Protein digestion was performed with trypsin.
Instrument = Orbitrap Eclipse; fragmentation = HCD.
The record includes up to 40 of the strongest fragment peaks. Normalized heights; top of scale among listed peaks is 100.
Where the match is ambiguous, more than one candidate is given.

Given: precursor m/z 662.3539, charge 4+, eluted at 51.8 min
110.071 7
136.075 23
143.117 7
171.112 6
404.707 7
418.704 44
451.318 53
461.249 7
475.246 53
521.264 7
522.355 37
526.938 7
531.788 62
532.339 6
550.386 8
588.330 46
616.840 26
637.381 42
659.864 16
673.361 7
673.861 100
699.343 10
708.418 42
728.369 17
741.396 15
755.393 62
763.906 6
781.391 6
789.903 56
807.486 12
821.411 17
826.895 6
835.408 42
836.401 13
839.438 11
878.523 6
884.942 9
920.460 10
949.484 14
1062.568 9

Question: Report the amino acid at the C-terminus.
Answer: Lysine, i.e. K.

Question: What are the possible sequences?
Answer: [TMTpro]-AYC[Carbamidomethyl]HILLGNYC[Carbamidomethyl]VAVADAK[TMTpro]
Estimated probability: 0.99

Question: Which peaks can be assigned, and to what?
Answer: y1 451.318 | y2 522.355 | y3 637.381 | y4 708.418 | y5 807.486 | y6 878.523 | b3 699.343 | b4 836.401 | b4^2 418.704 | b5 949.484 | b5^2 475.246 | b6 1062.568 | b6^2 531.788 | b7^2 588.330 | b8^2 616.840 | b9^2 673.861 | b10^2 755.393 | b11^2 835.408 | b12^2 884.942 | b13^2 920.460 | b11-17^2 826.895 | int. LG-28 143.117 | int. LG 171.112 | imm(H) 110.071 | imm(Y) 136.075

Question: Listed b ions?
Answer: b3, b4, b5, b6, b7, b8, b9, b10, b11, b12 and b13.

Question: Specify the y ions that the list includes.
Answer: y1, y2, y3, y4, y5 and y6.

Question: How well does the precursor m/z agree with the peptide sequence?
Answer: Taking 662.3562 as the calculated m/z, the error equals -3.4 ppm.